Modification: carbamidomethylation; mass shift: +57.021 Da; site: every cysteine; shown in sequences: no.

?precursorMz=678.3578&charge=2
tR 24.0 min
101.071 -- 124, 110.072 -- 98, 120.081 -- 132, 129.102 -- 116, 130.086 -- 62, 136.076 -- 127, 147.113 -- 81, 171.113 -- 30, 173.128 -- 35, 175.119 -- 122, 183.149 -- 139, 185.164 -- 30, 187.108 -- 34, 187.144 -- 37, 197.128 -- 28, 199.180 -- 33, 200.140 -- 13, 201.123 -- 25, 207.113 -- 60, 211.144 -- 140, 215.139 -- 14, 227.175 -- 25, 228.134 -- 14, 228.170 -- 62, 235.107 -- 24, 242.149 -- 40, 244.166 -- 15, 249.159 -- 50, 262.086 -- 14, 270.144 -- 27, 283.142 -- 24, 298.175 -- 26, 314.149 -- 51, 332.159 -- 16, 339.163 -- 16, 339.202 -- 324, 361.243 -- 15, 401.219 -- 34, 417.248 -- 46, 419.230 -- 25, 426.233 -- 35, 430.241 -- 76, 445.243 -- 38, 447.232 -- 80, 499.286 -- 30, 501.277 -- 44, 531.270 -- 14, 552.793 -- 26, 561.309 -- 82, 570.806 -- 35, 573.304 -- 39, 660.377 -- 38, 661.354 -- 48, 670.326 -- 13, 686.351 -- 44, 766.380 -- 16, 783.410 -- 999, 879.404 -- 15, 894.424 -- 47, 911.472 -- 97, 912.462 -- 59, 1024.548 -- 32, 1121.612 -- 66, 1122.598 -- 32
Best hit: FSPLQPGQAPTGR
ID confidence: 0.99
Alternatives: -
Mods: none
Backbone bonds with an ion: 8 of 12
From protein: Autophagy-related protein 9A (ATG9A, Q7Z3C6)
Location: 655-667
Protein's organism: Homo sapiens
Peak annotations:
101.071: immonium Q
120.081: immonium F
175.119: y1+
183.149: int(PL-CO)
207.113: a2+
211.144: int(PL)
235.107: b2+
242.149: int(LQ)
270.144: int(APT)
283.142: int(QPG)
298.175: int(SPL)
314.149: b3-H2O+
332.159: b3+
339.202: int(PLQ)
417.248: a4+
426.233: int(SPLQ)
430.241: y4+
445.243: b4+
447.232: y9-H2O++
501.277: y5+
552.793: y11-NH3++
561.309: y11++
573.304: b5+
686.351: y7+
766.380: y8-NH3+
783.410: y8+
911.472: y9+
1024.548: y10+
1121.612: y11+

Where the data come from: Organism of origin: Homo sapiens. Conditions of this sample: run type: fraction series; strain: Hep3B; material: cells; health: hepatocellular carcinoma; method: Q Exactive, data-dependent LC-MS/MS; fraction: fraction 9. The peptide ions were fragmented by HCD.